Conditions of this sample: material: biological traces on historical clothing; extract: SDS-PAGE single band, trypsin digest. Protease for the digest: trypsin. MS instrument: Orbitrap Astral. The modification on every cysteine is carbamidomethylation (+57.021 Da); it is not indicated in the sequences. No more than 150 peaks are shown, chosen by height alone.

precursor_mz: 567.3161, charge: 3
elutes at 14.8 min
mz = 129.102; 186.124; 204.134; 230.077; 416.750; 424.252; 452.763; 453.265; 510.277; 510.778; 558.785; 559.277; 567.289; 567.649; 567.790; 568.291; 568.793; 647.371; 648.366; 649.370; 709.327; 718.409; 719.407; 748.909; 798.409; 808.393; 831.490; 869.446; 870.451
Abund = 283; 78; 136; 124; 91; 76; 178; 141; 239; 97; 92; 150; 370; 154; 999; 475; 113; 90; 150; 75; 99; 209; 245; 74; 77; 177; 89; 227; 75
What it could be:
1) KAGNVAAEGAIAVKTDGK, 90%
Modified residues: none | Formula: C72H126N22O25 | Calculated mass: 1698.9264 Da | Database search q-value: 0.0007 | Precursor neutral mass: 1698.926 Da
Fragment ions: 129.102 is y1-H2O | 186.124 is y2-H2O | 204.134 is y2 | 647.371 is y6 | 718.409 is y7 | 748.909 is b16^2+ | 798.409 is b9 | 831.490 is y8 | 869.446 is b10 | 870.451 is b10 isotope